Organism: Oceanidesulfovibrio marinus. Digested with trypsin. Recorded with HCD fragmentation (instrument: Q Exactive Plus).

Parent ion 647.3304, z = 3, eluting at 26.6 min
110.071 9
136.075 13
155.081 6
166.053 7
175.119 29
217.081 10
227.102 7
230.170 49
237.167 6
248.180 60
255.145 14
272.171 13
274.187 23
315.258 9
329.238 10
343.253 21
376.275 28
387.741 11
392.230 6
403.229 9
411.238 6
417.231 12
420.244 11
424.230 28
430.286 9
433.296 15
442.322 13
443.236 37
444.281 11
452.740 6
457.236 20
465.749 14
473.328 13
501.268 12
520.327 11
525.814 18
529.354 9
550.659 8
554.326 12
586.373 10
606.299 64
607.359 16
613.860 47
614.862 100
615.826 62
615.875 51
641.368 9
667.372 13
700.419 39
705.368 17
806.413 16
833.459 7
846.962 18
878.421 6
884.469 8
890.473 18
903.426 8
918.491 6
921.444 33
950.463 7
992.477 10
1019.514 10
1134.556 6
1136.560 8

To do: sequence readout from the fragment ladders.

Converting the precursor at m/z 647.3304 (3+) to neutral mass gives 1938.969 Da.

Stepping through the y ions from the C-terminus, beginning from water plus a proton (19.018):
y1 175.119: +156.101 = R
y2 272.171: +97.052 = P
y4 443.236: +171.065 = a gap (could be G + N, in either order)
y5 606.299: +163.063 = Y
y6 705.368: +99.069 = V
y7 806.413: +101.045 = T
y8 921.444: +115.031 = D
y9 992.477: +71.033 = A
The last y ion falls 947.50 short of MH+, which corresponds to residues left unassigned

Reading the b ions from the N-terminus, with a proton (1.007) as the start:
b1 329.238: +328.231 = V with the terminal +229.16
b2 442.322: +113.084 = L/I
b3 529.354: +87.032 = S
b4 586.373: +57.019 = G
b5 700.419: +114.046 = N
b? 1134.556: +434.137 = residues left unassigned

Between the cleavages of b 700.419 and y 992.477, by the precursor mass: 248.09 = a gap (could be M(+15.99) + T, in either order)

Putting the steps together: (tmt)-VLSGN(248.09 Da)ADTVY(171.065 Da)PR. This is not a full sequence. L stands for leucine or isoleucine, which have the same mass.

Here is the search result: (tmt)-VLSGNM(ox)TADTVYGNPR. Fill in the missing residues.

248.09: M(ox)T, 248.083 by calculation
171.065: GN, 171.064 by calculation
Its calculated mass is 1938.967 Da, and the precursor gives 1938.969.

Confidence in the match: 0.99
Annotated peaks: y1 +R at 175.12, y2 +P at 272.17, y4 +GN at 443.24, y5 +Y at 606.30, y6 +V at 705.37, y7 +T at 806.41, y8 +D at 921.44, y9 +A at 992.48, b1 +(tmt)-V at 329.24, b2 +L at 442.32, b3 +S at 529.35, b4 +G at 586.37, b5 +N at 700.42, b9 at 1134.56, y2-17 at 255.15, y8-18 at 903.43, imm. Y at 136.08, cleaved tag at 230.17